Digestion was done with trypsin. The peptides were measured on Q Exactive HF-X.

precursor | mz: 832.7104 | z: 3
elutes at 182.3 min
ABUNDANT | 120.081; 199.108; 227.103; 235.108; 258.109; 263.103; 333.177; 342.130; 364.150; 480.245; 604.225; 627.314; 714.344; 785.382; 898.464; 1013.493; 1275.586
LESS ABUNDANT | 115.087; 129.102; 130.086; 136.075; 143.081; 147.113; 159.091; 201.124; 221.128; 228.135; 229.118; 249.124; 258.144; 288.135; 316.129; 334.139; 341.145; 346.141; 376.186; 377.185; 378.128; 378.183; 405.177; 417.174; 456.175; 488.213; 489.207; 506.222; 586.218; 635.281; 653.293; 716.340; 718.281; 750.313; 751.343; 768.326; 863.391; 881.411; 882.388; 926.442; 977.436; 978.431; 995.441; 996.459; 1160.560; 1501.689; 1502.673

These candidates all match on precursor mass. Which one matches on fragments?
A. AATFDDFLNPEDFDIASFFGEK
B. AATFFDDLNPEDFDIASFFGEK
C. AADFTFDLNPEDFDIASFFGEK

C, which is AADFTFDLNPEDFDIASFFGEK.

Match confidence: 0.99
Peak assignments: 785.382 [y7], 714.344 [y6], 120.081 [imm(F)], 342.130 [internal PED], 333.177 [y3], 480.245 [y4], 604.225 [internal PEDFD], 258.109 [b3], 898.464 [y8], 1013.493 [y9], 1275.586 [y11], 227.103 [internal PE], 627.314 [y5], 364.150 [internal DFT], 235.108 [internal SF], 199.108 [internal PE-CO], 263.103 [internal DF], 1160.560 [y10], 143.081 [b2], 1501.689 [y13], 115.087 [a2], 488.213 [b5-H2O], 201.124 [internal DL-CO], 751.343 [y13^2+], 506.222 [b5], 377.185 [a4], 768.326 [b7], 995.441 [b9], 147.113 [y1], 346.141 [internal DFT-H2O], 881.411 [b8], 405.177 [b4], 229.118 [internal DL], 341.145 [internal NPE], 129.102 [y1-H2O], 978.431 [b9-NH3], 130.086 [y1-NH3], 750.313 [b7-H2O], 653.293 [b6], 334.139 [internal ADF], 996.459 [y9-NH3], 249.124 [internal FT], 221.128 [internal FT-CO], 977.436 [b9-H2O], 258.144 [y2-H2O], 456.175 [internal NPED], 378.128 [internal DFD], 863.391 [b8-H2O], 228.135 [internal LN], 376.186 [internal FDL], 635.281 [b6-H2O]